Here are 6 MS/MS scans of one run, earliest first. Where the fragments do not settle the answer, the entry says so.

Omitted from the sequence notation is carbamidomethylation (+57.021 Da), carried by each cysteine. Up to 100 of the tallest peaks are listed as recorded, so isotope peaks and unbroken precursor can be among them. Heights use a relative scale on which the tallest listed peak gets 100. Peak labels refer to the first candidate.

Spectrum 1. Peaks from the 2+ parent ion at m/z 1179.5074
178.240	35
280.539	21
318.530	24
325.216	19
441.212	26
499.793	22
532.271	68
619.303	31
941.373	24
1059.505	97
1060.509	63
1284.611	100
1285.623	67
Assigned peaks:
* 532.271 = y5
* 619.303 = y6
* 1059.505 = y10
* 1284.611 = y12
* 441.212 = int. QPQS
* 1060.509 = y10 M+1
* 1285.623 = y12 M+1
Peptide matches: {"DGGGENTDEAQPQPQSQSPSSNK": 0.60, "something unlisted": 0.40}

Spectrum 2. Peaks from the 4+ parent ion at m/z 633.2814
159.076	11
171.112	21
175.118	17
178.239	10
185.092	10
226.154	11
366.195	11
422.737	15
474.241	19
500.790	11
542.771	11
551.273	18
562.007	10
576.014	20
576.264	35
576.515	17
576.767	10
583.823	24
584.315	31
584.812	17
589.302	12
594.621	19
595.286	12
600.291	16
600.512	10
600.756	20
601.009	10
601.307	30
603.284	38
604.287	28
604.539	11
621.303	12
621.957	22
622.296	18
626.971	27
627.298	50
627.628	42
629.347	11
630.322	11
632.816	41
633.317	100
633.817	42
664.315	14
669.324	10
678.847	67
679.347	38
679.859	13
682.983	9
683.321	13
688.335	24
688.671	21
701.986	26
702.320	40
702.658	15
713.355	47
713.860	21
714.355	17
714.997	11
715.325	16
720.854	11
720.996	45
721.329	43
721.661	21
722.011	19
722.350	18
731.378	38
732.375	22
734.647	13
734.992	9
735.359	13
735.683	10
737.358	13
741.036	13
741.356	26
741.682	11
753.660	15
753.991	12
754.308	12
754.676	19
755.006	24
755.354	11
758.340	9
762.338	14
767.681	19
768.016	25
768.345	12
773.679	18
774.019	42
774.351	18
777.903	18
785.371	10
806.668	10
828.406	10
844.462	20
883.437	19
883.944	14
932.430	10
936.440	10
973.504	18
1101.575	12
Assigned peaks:
* 175.118 = y1
* 474.241 = y4
* 603.284 = y5
* 731.378 = y6
* 366.195 = y6 2+
* 844.462 = y7
* 422.737 = y7 2+
* 973.504 = y8
* 1101.575 = y9
* 630.322 = y11 2+
* 678.847 = y12 2+
* 762.338 = y13 2+
* 551.273 = y14 3+
* 932.430 = y16 2+
* 621.957 = y16 3+
* 734.647 = y20 3+
* 753.660 = y21 3+
* 171.112 = b2
* 542.771 = y9-NH3 2+
* 713.355 = y13-H3PO4 2+
* 883.437 = y16-H3PO4 2+
* 604.287 = y5 M+1
* 622.296 = y16 3+ M+1
* 679.347 = y12 2+ M+1
* 713.860 = y13-H3PO4 2+ M+1
* 732.375 = y6 M+1
* 753.991 = y21 3+ M+1
* 883.944 = y16-H3PO4 2+ M+1
Peptide matches: {"LGTGGGGS(+79.97)PDKS(+79.97)PSAQELKEQGNR": 0.85, "LGT(+79.97)GGGGSPDKS(+79.97)PSAQELKEQGNR": 0.10}

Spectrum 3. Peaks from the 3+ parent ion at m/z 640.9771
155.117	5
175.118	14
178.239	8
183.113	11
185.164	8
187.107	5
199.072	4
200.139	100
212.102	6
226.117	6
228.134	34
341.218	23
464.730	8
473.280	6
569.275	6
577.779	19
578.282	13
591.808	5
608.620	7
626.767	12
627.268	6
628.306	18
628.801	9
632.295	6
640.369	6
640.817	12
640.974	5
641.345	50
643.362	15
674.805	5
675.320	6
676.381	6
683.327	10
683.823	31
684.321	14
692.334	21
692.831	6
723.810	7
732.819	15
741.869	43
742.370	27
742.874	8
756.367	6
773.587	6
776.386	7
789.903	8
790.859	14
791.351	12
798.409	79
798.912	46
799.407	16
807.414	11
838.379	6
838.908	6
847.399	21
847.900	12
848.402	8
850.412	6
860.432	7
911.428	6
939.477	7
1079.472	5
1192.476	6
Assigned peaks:
* 175.118 = y1
* 643.362 = y5
* 626.767 = y10 2+
* 790.859 = y13 2+
* 847.399 = y14 2+
* 228.134 = b2
* 341.218 = b3
* 464.730 = y8-H3PO4 2+
* 577.779 = y10-H3PO4 2+
* 628.306 = y11-H3PO4 2+
* 692.334 = y12-H3PO4 2+
* 741.869 = y13-H3PO4 2+
* 798.409 = y14-H3PO4 2+
* 200.139 = a2
* 640.974 = precursor 3+
* 226.117 = int. PQ
* 578.282 = y10-H3PO4 2+ M+1
* 627.268 = y10 2+ M+1
* 692.831 = y12-H3PO4 2+ M+1
* 742.370 = y13-H3PO4 2+ M+1
* 742.874 = y13-H3PO4 2+ M+2
* 798.912 = y14-H3PO4 2+ M+1
* 799.407 = y14-H3PO4 2+ M+2
* 847.900 = y14 2+ M+1
* 848.402 = y14 2+ M+2
Peptide matches: {"NILVQTPESES(+79.97)PQSRR": 0.80, "NILVQTPES(+79.97)ESPQSRR": 0.20}

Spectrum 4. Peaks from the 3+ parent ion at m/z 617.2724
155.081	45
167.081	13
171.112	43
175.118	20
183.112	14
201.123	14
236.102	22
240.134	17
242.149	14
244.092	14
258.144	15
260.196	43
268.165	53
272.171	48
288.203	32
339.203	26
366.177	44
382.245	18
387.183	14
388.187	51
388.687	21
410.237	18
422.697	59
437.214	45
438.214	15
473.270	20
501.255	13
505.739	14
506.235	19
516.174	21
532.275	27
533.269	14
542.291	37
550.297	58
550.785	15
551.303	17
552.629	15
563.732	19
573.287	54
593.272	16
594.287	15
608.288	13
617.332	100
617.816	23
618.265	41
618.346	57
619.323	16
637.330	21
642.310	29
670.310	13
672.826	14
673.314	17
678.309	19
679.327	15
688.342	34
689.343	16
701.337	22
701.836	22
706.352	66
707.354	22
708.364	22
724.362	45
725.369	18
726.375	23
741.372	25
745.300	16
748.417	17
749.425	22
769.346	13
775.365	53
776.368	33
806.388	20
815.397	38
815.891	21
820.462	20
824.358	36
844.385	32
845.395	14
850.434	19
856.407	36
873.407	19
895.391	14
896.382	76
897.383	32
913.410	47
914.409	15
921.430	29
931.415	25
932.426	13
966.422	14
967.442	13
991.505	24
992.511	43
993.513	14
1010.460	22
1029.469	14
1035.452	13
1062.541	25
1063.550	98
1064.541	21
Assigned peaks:
* 260.196 = y2
* 678.309 = y5
* 775.365 = y6
* 388.187 = y6 2+
* 563.732 = y9 2+
* 366.177 = b3
* 437.214 = b4
* 550.297 = b5
* 637.330 = b6
* 724.362 = b7
* 501.255 = y4-NH3
* 844.385 = y7-H3PO4
* 422.697 = y7-H3PO4 2+
* 931.415 = y8-H3PO4
* 619.323 = b6-H2O
* 706.352 = b7-H2O
* 201.123 = a2
* 516.174 = int. PCEE
* 388.687 = y6 2+ M+1
* 438.214 = b4 M+1
* 551.303 = b5 M+1
* 707.354 = b7-H2O M+1
* 725.369 = b7 M+1
* 776.368 = y6 M+1
* 845.395 = y7-H3PO4 M+1
* 932.426 = y8-H3PO4 M+1
Peptide matches: {"LDHALSSPSS(+79.97)PCEEIK": 0.95}

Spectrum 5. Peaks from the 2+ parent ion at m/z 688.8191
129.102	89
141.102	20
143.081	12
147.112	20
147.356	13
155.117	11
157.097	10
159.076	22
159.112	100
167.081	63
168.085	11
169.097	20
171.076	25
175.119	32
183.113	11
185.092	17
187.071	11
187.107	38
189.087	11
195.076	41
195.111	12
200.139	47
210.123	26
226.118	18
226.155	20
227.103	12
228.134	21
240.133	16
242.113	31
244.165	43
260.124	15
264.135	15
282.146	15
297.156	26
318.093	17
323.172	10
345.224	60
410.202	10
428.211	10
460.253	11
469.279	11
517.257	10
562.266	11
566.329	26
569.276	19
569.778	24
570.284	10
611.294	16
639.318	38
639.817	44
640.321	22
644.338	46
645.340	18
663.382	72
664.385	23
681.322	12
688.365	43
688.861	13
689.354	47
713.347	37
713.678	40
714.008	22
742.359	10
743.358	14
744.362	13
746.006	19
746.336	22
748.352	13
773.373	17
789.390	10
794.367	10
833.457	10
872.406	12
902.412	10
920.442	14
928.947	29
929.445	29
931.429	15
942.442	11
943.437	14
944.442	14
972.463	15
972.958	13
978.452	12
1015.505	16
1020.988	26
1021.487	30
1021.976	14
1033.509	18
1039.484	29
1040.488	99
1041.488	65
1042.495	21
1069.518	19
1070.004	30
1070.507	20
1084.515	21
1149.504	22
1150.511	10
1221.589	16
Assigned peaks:
* 147.112 = y1
* 469.279 = y5
* 566.329 = y6
* 663.382 = y7
* 931.429 = y9
* 1149.504 = y11
* 228.134 = b2
* 129.102 = y1-H2O
* 833.457 = y9-H3PO4
* 210.123 = b2-H2O
* 297.156 = b3-H2O
* 200.139 = a2
* 664.385 = y7 M+1
* 1150.511 = y11 M+1
Peptide matches: {"NLSMTS(+79.97)PPPGPAK": 0.65, "NLSMT(+79.97)SPPPGPAK": 0.30}

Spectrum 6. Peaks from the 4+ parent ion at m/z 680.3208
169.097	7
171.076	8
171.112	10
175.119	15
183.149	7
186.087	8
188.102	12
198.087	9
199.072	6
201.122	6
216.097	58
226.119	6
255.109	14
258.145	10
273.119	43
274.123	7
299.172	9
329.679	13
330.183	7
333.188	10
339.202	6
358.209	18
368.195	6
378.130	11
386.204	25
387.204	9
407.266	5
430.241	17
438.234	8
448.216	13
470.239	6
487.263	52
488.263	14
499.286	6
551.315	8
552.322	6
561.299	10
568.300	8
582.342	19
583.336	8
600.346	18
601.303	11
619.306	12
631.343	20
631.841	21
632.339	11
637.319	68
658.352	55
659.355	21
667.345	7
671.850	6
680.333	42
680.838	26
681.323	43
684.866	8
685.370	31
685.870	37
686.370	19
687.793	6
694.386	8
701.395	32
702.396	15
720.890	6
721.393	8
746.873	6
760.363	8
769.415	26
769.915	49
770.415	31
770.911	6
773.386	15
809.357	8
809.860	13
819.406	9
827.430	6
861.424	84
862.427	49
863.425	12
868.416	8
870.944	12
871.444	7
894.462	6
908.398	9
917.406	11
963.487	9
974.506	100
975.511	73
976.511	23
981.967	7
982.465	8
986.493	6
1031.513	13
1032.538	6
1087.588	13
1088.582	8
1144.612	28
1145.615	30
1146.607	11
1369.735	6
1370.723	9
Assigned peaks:
* 175.119 = y1
* 333.188 = y3
* 448.216 = y4
* 561.299 = y5
* 658.352 = y6
* 329.679 = y6 2+
* 773.386 = y7
* 809.357 = b16 2+
* 216.097 = y4-NH3 2+
* 226.119 = b3-H2O
* 687.793 = b13-H2O 2+
* 760.363 = b16-H3PO4 2+
* 981.967 = b21-H3PO4 2+
* 330.183 = y6 2+ M+1
* 659.355 = y6 M+1
* 809.860 = b16 2+ M+1
* 982.465 = b21-H3PO4 2+ M+1
Peptide matches: {"TAAPSPDRRDSAS(+79.97)PGAASGLDPLDSAR": 0.35, "T(+79.97)AAPSPDRRDSASPGAASGLDPLDSAR": 0.30, "TAAPS(+79.97)PDRRDSASPGAASGLDPLDSAR": 0.15, "TAAPSPDRRDS(+79.97)ASPGAASGLDPLDSAR": 0.05}
Likely co-fragmented peptide: NTGIICTIGPASR (2+), giving b3 273.119, b4 386.204, y4 430.241, y5 487.263, b5 499.286, y6 600.346, y7 701.395, y8 861.424, y9 974.506, y10 1087.588, y11 1144.612

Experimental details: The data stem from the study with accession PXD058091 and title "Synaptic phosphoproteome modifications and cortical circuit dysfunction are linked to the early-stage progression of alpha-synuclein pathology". Sampled organism(s): Mus musculus. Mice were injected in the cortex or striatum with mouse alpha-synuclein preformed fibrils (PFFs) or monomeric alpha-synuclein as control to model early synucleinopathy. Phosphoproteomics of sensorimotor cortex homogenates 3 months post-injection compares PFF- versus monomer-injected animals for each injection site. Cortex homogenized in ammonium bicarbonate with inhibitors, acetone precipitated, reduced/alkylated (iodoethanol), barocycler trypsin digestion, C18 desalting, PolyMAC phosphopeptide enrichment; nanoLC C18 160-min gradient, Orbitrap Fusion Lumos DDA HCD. Digestion protease: trypsin. Measured on Orbitrap Fusion Lumos (HCD).